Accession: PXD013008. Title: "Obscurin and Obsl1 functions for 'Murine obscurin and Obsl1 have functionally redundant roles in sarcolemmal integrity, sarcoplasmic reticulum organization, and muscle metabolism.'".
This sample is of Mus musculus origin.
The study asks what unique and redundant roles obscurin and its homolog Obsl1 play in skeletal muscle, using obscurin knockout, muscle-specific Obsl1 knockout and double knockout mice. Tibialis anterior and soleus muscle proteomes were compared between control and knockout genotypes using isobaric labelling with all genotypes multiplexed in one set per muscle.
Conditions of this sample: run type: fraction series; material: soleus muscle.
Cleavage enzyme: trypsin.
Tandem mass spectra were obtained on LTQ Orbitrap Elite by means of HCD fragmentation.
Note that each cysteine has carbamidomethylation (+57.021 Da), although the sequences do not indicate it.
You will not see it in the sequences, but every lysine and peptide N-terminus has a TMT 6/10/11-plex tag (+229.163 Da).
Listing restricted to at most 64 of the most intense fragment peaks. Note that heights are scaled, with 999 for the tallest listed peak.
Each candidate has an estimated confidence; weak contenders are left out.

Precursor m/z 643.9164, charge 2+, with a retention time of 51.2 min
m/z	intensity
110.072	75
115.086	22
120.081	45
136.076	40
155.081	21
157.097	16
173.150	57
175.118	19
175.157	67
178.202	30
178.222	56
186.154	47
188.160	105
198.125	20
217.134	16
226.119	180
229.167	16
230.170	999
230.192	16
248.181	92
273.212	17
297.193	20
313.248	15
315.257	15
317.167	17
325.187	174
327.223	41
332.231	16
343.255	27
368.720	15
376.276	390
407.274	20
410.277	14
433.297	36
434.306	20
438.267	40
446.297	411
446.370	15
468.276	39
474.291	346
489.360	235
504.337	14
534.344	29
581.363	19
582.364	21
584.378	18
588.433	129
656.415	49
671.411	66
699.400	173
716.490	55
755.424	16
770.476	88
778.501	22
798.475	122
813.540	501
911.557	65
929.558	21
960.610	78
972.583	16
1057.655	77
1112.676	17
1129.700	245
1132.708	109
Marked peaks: 376.28 [y1], 489.36 [y2], 588.43 [y3], 716.49 [y4], 813.54 [y5], 407.27 [y5(2+)], 960.61 [y6], 327.22 [b1], 474.29 [b2], 699.40 [b4], 798.48 [b5], 911.56 [b6], 446.30 [a2], 671.41 [a4], 770.48 [a5], 198.13 [PQ-CO internal], 226.12 [PQ internal], 325.19 [PQV internal], 120.08 [imm(F)], 230.17 [tag ion]
Best hit: PFPQVIK
Reliability: very strong
Molecular formula: C57[13C]8H105N11[15N]2O13; Calculated mass: 1285.8164 Da; Precursor mass error: +1.4 ppm; Backbone bonds with an ion: 6 of 6; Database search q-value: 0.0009; Precursor neutral mass: 1285.818 Da; Residues whose order the peaks leave open: none